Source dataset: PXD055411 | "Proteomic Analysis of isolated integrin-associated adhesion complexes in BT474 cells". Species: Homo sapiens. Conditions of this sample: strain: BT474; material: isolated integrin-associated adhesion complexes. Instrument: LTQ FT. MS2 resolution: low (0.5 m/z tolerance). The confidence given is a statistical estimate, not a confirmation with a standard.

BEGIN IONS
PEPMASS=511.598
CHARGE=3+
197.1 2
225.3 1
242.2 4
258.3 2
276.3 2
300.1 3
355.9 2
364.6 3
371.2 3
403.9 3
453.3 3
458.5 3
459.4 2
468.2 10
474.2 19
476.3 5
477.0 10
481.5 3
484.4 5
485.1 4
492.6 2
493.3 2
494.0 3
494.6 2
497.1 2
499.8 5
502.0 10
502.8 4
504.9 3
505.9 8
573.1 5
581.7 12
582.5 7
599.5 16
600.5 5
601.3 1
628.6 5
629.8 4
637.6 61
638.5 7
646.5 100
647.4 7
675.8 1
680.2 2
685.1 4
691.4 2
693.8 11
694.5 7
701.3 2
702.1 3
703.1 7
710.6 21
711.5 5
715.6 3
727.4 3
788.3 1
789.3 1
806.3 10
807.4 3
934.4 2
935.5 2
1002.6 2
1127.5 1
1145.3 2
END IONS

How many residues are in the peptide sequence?
Peptide length = 12 residues.

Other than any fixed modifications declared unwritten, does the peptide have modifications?
Yes; phosphorylation on Y4.

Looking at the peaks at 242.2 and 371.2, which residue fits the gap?
Observed 129.0, residue mass 129.0, matched to glutamate (E).

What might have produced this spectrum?
IQEY[+79.9663]IIAFAKEK
Estimated confidence: near certain

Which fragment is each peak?
242.2 is b2 | 371.2 is b3 | 403.9 is y7 2+ | 468.2 is y11-H2O 3+ or y11-NH3 3+ | 474.2 is y11 3+ | 505.9 is prec-H2O 3+ | 581.7 is y9 2+ | 637.6 is y10-H2O 2+ | 646.5 is y10 2+ | 693.8 is b11 2+ | 710.6 is y11 2+ | 727.4 is b5 | 806.3 is y7 | 807.4 is y7 isotope

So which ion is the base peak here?
m/z 646.5 corresponds to y10 2+, i.e. the last 10 residues (EYIIAFAKEK), charge 2+.